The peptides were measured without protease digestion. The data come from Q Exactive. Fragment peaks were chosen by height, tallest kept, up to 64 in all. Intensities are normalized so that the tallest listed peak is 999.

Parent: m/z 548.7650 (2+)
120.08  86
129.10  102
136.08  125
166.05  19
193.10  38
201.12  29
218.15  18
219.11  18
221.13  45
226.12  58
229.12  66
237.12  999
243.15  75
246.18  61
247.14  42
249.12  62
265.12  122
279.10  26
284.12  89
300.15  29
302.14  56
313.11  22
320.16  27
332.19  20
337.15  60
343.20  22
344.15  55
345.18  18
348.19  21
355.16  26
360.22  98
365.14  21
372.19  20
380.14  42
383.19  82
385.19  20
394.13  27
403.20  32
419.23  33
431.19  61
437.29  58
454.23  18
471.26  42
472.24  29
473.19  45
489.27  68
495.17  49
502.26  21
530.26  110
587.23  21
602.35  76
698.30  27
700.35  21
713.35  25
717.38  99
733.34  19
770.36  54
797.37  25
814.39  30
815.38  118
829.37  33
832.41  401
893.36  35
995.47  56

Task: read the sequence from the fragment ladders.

Precursor m/z 548.7650, charge 2+, neutral mass 1095.515 Da.

y ladder, starting at 19.018 for water plus a proton, read from the C-terminus:
y2 246.18: +227.16 = maybe K + V; order not shown
y3 360.22: +114.04 = N
y4 489.27: +129.05 = E
y5 602.35: +113.08 = L/I
y6 717.38: +115.03 = D
y7 832.41: +115.03 = D
y8 995.47: +163.06 = Y
How far from the last y ion to MH+? 101.05 = T

b ladder as read from the N-terminus, with a proton (1.007) as the base:
b2 265.12: +264.11 = maybe T + Y; order not shown
b3 380.14: +115.02 = D
b4 495.17: +115.03 = D

Together the steps give TYDDLEN(227.16 Da), with each open stretch written as its mass. Read L as L or I.

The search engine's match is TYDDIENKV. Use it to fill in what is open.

227.16: KV, 227.163 by calculation
The peptide's calculated mass is 1095.508 Da.

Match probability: 99%
Interpreted peaks: [(246.18, "y2 +KV"), (360.22, "y3 +N"), (489.27, "y4 +E"), (602.35, "y5 +I"), (717.38, "y6 +D"), (832.41, "y7 +D"), (995.47, "y8 +Y"), (265.12, "b2 +TY"), (380.14, "b3 +D"), (495.17, "b4 +D"), (343.20, "y3-NH3"), (471.26, "y4-H2O"), (472.24, "y4-NH3"), (700.35, "y6-NH3"), (814.39, "y7-H2O"), (815.38, "y7-NH3"), (237.12, "a2"), (201.12, "int. DI-CO"), (229.12, "int. DI"), (243.15, "int. NK"), (279.10, "int. YD"), (344.15, "int. DDI"), (372.19, "int. ENK"), (394.13, "int. YDD"), (473.19, "int. DDIE"), (136.08, "immonium Y")]